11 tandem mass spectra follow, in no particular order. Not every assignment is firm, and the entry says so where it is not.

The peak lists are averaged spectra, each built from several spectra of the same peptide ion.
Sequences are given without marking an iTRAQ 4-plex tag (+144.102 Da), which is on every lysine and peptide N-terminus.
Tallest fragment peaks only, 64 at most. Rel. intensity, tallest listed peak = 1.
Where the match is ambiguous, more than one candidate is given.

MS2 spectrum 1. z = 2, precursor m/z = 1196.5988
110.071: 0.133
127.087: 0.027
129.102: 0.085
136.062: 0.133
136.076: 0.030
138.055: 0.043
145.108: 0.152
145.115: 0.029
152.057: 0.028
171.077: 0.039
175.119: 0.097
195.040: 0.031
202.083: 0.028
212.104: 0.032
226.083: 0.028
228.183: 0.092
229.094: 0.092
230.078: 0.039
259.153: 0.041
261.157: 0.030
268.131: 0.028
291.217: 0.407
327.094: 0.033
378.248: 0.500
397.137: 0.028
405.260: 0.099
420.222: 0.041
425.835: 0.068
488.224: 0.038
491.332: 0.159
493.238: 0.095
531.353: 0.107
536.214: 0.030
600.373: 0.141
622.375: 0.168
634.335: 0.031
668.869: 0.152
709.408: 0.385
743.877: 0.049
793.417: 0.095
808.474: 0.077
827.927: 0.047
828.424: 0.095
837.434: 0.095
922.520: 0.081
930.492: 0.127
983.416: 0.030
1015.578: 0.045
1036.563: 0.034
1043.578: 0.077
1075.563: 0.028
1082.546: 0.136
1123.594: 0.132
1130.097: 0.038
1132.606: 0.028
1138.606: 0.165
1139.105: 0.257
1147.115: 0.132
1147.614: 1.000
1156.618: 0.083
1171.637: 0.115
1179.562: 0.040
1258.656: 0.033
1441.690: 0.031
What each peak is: p-H3PO4++ 1147.614, y2 378.248, y1 291.217, y5 709.408, y4 622.375, y3 491.332, cleaved tag 145.108, b3-H3PO4 600.373, y9 1123.594, b6-H3PO4 930.492, b8-H3PO4 1171.637, b2 531.353, b12-H3PO4++ 793.417, internal NN 229.094, y7 922.520, y6 808.474, b7-H3PO4 1043.578, b11-H3PO4++ 743.877, b1 259.153, y8 1036.563, internal SN 202.083
Best candidate: NKS[Phospho]SENIQSNNVSMISK (0.75); or NKSS[Phospho]ENIQSNNVSMISK (0.20)

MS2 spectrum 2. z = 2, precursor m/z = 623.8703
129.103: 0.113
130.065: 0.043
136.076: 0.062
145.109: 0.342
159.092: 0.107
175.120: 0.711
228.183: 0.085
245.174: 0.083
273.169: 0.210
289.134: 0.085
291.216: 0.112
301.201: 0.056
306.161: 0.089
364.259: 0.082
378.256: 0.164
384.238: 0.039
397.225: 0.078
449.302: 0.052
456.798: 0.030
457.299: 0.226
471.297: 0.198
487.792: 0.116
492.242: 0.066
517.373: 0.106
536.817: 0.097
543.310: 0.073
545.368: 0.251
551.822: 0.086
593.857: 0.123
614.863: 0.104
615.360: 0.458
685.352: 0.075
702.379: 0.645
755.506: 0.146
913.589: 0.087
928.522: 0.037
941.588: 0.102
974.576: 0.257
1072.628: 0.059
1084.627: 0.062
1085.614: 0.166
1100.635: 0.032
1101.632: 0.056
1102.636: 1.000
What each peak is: y1 175.120, y5 702.379, p-NH3++ 615.360, cleaved tag 145.109, y6 974.576, b2 545.368, b1 273.169, b5++ 471.297, b4++ 378.256, b4 755.506, y6++ 487.792, Imm-W 159.092, a2 517.373, p-H2O++ 614.863, b5 941.588, b6++ 536.817, y2 306.161, a5 913.589, y2-NH3 289.134, a1 245.174, internal PLW 397.225, y5-NH3 685.352, y3 492.242, b6 1072.628
Best candidate: QKPLWMR (0.98)
Molecular formula: C52[13C]6H95N15[15N]2O11S
Monoisotopic mass: 1245.7260 Da

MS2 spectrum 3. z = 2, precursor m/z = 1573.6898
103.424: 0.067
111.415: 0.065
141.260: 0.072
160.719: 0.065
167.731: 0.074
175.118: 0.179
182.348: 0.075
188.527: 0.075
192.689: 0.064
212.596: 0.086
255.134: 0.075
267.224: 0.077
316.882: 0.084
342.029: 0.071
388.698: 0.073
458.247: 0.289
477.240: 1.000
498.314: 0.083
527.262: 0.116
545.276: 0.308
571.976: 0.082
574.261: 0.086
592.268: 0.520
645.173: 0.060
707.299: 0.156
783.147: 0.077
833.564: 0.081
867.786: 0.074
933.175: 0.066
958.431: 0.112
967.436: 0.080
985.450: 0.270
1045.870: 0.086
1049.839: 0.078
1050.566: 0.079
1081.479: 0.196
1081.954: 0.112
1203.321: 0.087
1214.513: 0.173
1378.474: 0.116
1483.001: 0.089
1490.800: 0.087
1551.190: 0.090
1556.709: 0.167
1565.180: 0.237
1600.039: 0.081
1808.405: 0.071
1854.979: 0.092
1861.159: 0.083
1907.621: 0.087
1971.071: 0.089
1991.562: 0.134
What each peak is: y4 477.240, y5 592.268, b4 545.276, b3 458.247, b8 985.450, p-NH3++ 1565.180, y19++ 1081.479, y1 175.118, b10 1214.513, y6 707.299, b4-H2O 527.262, y17-NH3++ 958.431, y5-H2O 574.261, b8-H2O 967.436
Best candidate: NAQSPNNDNDQNEVVGANEREDDSTNR (0.90)
Molecular formula: C118[13C]3H192N43[15N]O55
Monoisotopic mass: 3145.3651 Da

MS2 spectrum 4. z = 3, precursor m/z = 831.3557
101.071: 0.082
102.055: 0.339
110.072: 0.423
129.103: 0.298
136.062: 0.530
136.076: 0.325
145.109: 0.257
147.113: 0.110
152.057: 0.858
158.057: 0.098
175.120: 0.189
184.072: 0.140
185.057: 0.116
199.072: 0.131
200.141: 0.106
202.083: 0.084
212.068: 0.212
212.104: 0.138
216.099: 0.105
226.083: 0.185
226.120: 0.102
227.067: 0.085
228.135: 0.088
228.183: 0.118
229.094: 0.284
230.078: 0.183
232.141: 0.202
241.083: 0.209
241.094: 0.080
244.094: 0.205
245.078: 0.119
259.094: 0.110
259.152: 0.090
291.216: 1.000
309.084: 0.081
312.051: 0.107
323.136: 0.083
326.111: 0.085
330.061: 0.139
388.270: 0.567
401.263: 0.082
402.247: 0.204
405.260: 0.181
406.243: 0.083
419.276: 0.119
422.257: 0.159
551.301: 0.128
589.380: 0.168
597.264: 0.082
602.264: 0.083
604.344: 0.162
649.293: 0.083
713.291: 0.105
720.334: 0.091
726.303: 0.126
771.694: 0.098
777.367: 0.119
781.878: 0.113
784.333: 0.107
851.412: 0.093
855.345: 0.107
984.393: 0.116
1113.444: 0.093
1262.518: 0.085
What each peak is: y1 291.216, Imm-H 110.072, Imm-E 102.055, Imm-Y 136.076, cleaved tag 145.109, y2-NH3 402.247, y4 589.380, y2 419.276, b5 784.333, b4 713.291, b5-CH4SO 720.334, b10-H3PO4++ 602.264, b4-CH4SO 649.293, Imm-Q 101.071, y2-H2O 401.263
Best candidate: M[Oxidation]YEEAHGGVS[Phospho]NDDEEGIQK (0.90)
Molecular formula: C94[13C]6H155N26[15N]2O42PS
Monoisotopic mass: 2491.0454 Da

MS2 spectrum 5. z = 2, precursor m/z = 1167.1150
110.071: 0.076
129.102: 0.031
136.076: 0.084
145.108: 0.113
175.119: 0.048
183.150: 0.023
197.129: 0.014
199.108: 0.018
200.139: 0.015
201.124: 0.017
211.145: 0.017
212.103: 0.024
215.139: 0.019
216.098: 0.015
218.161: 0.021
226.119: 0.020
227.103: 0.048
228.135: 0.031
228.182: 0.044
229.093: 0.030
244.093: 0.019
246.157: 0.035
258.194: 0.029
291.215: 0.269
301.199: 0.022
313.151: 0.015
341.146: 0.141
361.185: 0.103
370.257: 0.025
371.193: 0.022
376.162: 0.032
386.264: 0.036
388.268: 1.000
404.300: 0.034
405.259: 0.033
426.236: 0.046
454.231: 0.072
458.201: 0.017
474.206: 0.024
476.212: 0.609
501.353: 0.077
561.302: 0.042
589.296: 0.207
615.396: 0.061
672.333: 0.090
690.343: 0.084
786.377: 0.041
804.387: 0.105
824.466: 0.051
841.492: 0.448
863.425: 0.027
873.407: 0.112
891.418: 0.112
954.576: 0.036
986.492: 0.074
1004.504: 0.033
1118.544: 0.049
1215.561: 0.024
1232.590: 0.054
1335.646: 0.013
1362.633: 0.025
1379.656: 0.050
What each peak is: y2 388.268, b3 476.212, y6 841.492, y1 291.215, b4 589.296, internal PEN 341.146, cleaved tag 145.108, b7 891.418, b7-H2O 873.407, b6 804.387, b2 361.185, b5-H2O 672.333, b5 690.343, y3 501.353, b8-H2O 986.492, internal IPEN 454.231, y4 615.396, b10 1232.590, y6-NH3 824.466, b11 1379.656, b9 1118.544, internal PE 227.103, a4 561.302, b6-H2O 786.377, y7 954.576, b1 246.157, b8 1004.504, internal NNF 376.162, internal IN 228.135, internal NN 229.093, a7 863.425, b11-NH3 1362.633, y2-H2O 370.257, b10-NH3 1215.561, internal IP-CO 183.150, a1 218.161, internal IT 215.139, internal EN 244.093, internal PE-CO 199.108, internal SI 201.124, b3-H2O 458.201, internal IP 211.145, internal TN 216.098, internal IN-CO 200.139, internal IT-H2O 197.129
Best candidate: TDDITNSINNFIPENLPK (0.99)
Molecular formula: C97[13C]6H165N25[15N]2O34
Monoisotopic mass: 2332.2154 Da

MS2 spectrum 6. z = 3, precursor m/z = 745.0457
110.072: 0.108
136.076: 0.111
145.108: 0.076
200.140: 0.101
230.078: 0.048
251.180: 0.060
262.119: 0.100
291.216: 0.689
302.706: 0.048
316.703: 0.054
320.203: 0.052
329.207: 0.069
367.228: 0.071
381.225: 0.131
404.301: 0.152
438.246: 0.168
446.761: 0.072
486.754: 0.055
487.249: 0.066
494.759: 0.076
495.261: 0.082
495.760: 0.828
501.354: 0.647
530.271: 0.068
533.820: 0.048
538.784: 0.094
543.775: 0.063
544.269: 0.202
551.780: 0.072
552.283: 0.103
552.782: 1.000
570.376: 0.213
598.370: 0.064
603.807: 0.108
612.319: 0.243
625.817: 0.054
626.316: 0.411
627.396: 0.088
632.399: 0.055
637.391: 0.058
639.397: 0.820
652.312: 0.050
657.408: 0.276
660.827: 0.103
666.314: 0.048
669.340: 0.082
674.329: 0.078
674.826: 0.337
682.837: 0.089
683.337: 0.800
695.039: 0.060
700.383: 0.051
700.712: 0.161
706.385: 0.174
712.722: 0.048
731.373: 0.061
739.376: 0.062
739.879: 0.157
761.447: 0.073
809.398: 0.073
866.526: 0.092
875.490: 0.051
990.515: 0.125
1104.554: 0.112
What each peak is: b7++ 552.782, b6++ 495.760, b9++ 683.337, y1 291.216, y3 501.354, b8++ 626.316, b9-NH3++ 674.826, y5-H3PO4 657.408, y4-H3PO4 570.376, b7-NH3++ 544.269, b5++ 438.246, b10++ 739.879, y2 404.301, b4++ 381.225, b6 990.515, b7 1104.554, internal NF 262.119, b9-H2O++ 674.329, cleaved tag 145.108, b4 761.447, y5-H3PO4++ 329.207, b6-NH3++ 487.249, b7-H2O++ 543.775, p-NH3+++ 739.376, b10-NH3++ 731.373, y3++ 251.180, b6-H2O++ 486.754, b3 632.399, b3++ 316.703, b5 875.490, internal ND 230.078
Best candidate: SKQENDNFNISS[Phospho]PLK (0.98)
Molecular formula: C85[13C]9H154N24[15N]3O33P
Monoisotopic mass: 2232.1153 Da

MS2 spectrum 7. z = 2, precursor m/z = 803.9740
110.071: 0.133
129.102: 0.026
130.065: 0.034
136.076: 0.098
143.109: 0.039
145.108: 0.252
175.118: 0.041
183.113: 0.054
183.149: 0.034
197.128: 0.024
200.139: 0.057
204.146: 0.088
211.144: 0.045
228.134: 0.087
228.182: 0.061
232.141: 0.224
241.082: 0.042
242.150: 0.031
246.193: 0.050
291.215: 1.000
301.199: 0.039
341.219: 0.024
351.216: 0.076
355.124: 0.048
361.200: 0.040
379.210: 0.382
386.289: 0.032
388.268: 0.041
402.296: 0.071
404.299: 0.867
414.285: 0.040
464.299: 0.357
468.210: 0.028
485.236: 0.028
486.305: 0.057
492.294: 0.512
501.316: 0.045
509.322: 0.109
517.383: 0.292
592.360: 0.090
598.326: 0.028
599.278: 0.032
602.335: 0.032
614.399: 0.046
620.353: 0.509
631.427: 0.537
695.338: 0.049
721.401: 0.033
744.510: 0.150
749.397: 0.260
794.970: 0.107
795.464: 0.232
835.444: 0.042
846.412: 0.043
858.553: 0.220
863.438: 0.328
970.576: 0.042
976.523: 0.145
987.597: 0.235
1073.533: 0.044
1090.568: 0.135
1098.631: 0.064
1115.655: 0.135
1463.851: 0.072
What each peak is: y1 291.215, y2 404.299, y4 631.427, b3 492.294, b4 620.353, b2 379.210, a3 464.299, b6 863.438, y3 517.383, b5 749.397, cleaved tag 145.108, y7 987.597, p-NH3++ 795.464, b1 232.141, y6 858.553, y5 744.510, b7 976.523, b8 1090.568, y8 1115.655, p-H2O++ 794.970, a4 592.360, a1 204.146, internal NI 228.134, a2 351.216, y8-NH3 1098.631, internal NI-CO 200.139, y4-NH3 614.399, b8-NH3 1073.533, b6-NH3 846.412, a6 835.444, y7-NH3 970.576, b2-H2O 361.200, a5 721.401, y2-H2O 386.289, internal LQ 242.150, internal LQEN 485.236, internal INI 341.219
Best candidate: SFLQENINILK (0.99)
Molecular formula: C68[13C]6H123N17[15N]2O20
Monoisotopic mass: 1605.9334 Da

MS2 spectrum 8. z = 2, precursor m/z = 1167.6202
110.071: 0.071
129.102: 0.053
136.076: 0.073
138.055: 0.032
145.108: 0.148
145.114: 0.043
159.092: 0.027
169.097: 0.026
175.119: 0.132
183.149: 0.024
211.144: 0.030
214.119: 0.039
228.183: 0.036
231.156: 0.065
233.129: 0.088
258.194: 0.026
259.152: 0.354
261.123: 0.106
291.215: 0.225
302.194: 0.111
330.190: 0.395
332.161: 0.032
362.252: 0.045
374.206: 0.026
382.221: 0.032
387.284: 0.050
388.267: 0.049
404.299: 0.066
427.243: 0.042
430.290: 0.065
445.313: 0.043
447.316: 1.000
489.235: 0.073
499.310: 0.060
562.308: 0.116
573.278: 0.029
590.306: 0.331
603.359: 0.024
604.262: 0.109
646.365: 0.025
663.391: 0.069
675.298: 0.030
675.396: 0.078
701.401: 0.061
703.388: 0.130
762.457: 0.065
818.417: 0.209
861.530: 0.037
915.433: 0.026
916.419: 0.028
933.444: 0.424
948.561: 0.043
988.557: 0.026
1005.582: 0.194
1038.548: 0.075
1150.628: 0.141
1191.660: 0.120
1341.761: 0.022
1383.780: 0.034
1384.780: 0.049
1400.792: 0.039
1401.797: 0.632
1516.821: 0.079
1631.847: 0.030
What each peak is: y2 447.316, y11 1401.797, b7 933.444, b2 330.190, b1 259.152, b4 590.306, b6 818.417, y8 1005.582, cleaved tag 145.108, y1 175.119, b5 703.388, y9 1191.660, a4 562.308, a2 302.194, internal PYIDD 604.262, internal PY 261.123, internal PY-CO 233.129, y12 1516.821, a5 675.396, y17++ 1038.548, Imm-Y 136.076, internal PYID 489.235, y4 663.391, y2-NH3 430.290, y5 762.457, a1 231.156, y11++ 701.401, y11-NH3 1384.780, y7 948.561, b3 427.243, y6 861.530, y11-H2O 1383.780, internal APY 332.161, y13 1631.847, internal PL 211.144, b4-NH3 573.278, b7-NH3 916.419, Imm-W 159.092, internal AP 169.097, internal PYI 374.206, y8-NH3 988.557, b7-H2O 915.433, y4-NH3 646.365, internal PL-CO 183.149
Best candidate: NAPYIDDPLWGSVVTDKR (0.99)
Molecular formula: C100[13C]6H164N26[15N]2O31
Monoisotopic mass: 2333.2259 Da

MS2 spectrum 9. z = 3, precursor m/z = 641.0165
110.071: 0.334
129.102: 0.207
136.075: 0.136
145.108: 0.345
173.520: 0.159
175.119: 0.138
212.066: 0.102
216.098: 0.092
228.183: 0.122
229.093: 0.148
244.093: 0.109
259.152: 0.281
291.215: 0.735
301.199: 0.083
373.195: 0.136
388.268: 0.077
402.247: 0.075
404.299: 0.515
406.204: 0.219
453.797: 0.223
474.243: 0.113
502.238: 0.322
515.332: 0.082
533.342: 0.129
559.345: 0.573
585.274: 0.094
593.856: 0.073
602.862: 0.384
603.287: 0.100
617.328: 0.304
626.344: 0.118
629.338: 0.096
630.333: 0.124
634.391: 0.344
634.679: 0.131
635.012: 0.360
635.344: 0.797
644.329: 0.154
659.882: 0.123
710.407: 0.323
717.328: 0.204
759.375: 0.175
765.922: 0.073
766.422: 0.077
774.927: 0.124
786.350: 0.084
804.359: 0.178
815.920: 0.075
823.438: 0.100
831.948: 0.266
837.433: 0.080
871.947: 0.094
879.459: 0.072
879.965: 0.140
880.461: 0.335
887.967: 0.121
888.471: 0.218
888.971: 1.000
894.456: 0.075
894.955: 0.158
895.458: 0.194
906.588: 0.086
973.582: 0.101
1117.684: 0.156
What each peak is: p-NH3+++ 635.344, y1 291.215, y7++ 559.345, y2 404.299, y8++ 602.862, p-H2O+++ 635.012, cleaved tag 145.108, y4 634.391, y10++ 710.407, b3 502.238, b1 259.152, y12++ 831.948, y5++ 453.797, b5 717.328, b6 804.359, b11++ 759.375, y7 1117.684, b9++ 644.329, b2 373.195, y3 533.342, y11++ 774.927, y9++ 659.882, a3 474.243, internal NE 244.093, y12-NH3++ 823.438, b4 603.287, b4-H2O 585.274, internal TN 216.098, y5 906.588, b6-H2O 786.350, y3-H2O 515.332, y11-H2O++ isotope 766.422, b12++ 815.920, y8-H2O++ 593.856, y11-H2O++ 765.922
Best candidate: NNETNSPNKTELK (0.99)
Molecular formula: C72[13C]9H137N22[15N]3O28
Monoisotopic mass: 1920.0278 Da

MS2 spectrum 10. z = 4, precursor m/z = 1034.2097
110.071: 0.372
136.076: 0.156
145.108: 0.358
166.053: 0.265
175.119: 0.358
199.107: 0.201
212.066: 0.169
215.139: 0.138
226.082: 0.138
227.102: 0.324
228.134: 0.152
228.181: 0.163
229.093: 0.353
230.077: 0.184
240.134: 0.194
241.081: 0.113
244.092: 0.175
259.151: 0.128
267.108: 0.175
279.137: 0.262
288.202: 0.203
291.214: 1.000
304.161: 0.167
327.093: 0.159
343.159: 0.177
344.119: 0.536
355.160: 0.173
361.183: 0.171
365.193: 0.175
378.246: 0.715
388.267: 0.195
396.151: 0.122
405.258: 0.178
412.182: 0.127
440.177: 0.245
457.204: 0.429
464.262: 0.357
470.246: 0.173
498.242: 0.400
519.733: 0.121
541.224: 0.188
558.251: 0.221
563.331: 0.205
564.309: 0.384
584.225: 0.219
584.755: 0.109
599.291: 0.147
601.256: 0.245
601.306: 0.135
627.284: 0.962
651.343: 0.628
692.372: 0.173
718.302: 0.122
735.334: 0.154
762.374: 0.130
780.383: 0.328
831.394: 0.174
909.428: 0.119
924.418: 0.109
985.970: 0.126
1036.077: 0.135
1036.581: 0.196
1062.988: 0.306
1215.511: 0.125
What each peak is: y1 291.214, b4 627.284, y2 378.246, y5 651.343, b3 498.242, y4 564.309, Imm-H 110.071, cleaved tag 145.108, y6 780.383, internal PAENE 541.224, internal PEQ 355.160, a3 470.246, b2 361.183, a4 599.291, y6-H2O 762.374, internal PAEN 412.182, internal EHE 396.151, b8++ 519.733, y7 909.428, b7 924.418
Best candidate: SEHEPAENEESSLEEGHHEEIVPEQNNEESGESK (0.90)
Molecular formula: C163[13C]6H257N47[15N]2O72
Monoisotopic mass: 4132.8097 Da

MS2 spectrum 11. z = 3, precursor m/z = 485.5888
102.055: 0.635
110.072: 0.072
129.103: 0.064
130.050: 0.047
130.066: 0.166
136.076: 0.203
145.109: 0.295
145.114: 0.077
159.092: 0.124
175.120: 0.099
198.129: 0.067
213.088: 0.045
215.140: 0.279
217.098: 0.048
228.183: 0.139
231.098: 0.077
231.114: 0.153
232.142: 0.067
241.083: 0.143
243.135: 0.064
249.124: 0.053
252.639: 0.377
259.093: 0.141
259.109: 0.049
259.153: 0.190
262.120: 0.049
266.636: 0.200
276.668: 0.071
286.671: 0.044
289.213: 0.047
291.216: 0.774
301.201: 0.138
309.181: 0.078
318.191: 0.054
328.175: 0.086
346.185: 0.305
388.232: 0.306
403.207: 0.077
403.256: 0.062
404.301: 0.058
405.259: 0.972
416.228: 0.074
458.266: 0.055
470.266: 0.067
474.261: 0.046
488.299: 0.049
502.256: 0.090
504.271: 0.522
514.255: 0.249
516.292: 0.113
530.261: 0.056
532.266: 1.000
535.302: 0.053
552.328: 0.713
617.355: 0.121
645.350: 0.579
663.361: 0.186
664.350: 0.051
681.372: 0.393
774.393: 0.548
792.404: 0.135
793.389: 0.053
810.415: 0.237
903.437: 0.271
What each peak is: b3 532.266, y2 405.259, y1 291.216, y3 552.328, Imm-E 102.055, b4 645.350, b5 774.393, a3 504.271, y4 681.372, y2-NH3 388.232, b2 346.185, cleaved tag 145.109, internal IE-CO 215.140, b6 903.437, b3-H2O 514.255, y5 810.415, b1 259.153, y4-H2O 663.361, internal EE-H2O 241.083, internal EE 259.093, y5-H2O 792.404, Imm-W 159.092, a4 617.355, b2-H2O 328.175, internal EE-CO 231.098, y3++ 276.668, internal IE 243.135, a2 318.191, y3-NH3 535.302, y5-NH3 793.389, y4-NH3 664.350, internal FN 262.120
Best candidate: NSWIEEFNK (0.99)
Molecular formula: C61[13C]6H99N15[15N]2O19
Monoisotopic mass: 1453.7445 Da

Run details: Species: Plasmodium falciparum. Note that fragmentation was by HCD.